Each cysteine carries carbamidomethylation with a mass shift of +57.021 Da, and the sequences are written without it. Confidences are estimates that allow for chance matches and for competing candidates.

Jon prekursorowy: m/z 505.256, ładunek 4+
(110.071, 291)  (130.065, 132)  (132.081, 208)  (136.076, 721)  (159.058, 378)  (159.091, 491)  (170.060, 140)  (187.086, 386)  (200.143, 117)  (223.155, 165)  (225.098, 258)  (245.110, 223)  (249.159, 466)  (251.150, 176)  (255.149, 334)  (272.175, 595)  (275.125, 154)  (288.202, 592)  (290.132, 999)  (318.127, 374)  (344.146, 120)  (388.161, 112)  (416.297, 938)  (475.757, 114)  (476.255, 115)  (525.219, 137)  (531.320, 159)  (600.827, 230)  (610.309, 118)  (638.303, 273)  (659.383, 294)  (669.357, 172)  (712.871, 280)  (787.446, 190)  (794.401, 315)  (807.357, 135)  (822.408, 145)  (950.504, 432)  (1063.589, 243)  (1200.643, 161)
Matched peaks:
- 416.297: y(3)
- 531.320: y(4)
- 659.383: y(5)
- 787.446: y(6)
- 950.504: y(7)
- 475.757: y(7) 2+
- 1063.589: y(8)
- 1200.643: y(9)
- 600.827: y(9) 2+
- 669.357: y(10) 2+
- 712.871: y(11) 2+
- 794.401: y(12) 2+
- 318.127: b(2)
- 290.132: a(2)
- 223.155: internal HI-CO
- 225.098: internal SH
- 251.150: internal HI
- 275.125: internal HH
- 388.161: internal YSH
- 525.219: internal YSHH
- 110.071: imm H
- 136.076: imm Y
- 159.091: imm W
- 476.255: y(7) 2+ isotope
Possible sequences:
#1 MWIYSHHIYQQDLRK (0.99)
PTMs: none | Molecular formula: C93H136N26O23S | Share of listed intensity explained: 63% | Organism: Homo sapiens | Neutral mass: 2016.995 Da | Stretches of unproven order: M1-W2, L13-K15

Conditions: The origin of the sample is Homo sapiens. The digest was prepared with trypsin. Precursors were fragmented using HCD.